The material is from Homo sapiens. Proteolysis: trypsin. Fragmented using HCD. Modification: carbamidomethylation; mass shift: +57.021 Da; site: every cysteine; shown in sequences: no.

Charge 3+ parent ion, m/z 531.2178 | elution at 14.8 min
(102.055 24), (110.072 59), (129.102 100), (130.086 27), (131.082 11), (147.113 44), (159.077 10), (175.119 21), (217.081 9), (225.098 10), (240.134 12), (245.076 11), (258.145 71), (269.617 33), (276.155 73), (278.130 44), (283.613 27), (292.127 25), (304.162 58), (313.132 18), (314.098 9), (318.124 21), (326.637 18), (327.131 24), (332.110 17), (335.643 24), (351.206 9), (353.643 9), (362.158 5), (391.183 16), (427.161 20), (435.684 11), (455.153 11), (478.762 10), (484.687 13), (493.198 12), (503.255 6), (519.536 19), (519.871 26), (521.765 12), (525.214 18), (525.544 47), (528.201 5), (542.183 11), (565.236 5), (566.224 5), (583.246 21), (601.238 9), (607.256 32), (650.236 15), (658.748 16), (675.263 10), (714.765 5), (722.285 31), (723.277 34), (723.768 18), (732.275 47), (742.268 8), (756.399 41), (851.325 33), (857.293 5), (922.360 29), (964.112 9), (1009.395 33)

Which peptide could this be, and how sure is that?
KDDSHSAEDSEDEK - 0.99

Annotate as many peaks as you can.
102.06	E immonium
110.07	H immonium
129.10	y1-H2O
130.09	y1-NH3
131.08	SA-CO internal
147.11	y1
159.08	SA internal
217.08	SE internal
225.10	SH internal
245.08	ED internal
258.15	y2-H2O
276.16	y2
283.61	b5-NH3++
292.13	b5++
314.10	EDS-H2O internal
326.64	b6-H2O++
327.13	b6-NH3++
332.11	EDS internal
335.64	b6++
362.16	b7-H2O++
391.18	y3
427.16	DSHS internal
435.68	b8++
455.15	DDSH internal
484.69	b9-NH3++
493.20	b9++
525.21	p-H2O+++
525.54	p-NH3+++
528.20	b10-NH3++
565.24	b5-H2O
566.22	b5-NH3
583.25	b5
601.24	b11++
607.26	y5
650.24	b12-NH3++
658.75	b12++
722.29	y6
723.28	b13++
723.77	y13-NH3++
732.28	y13++
851.33	y7
922.36	y8
1009.40	y9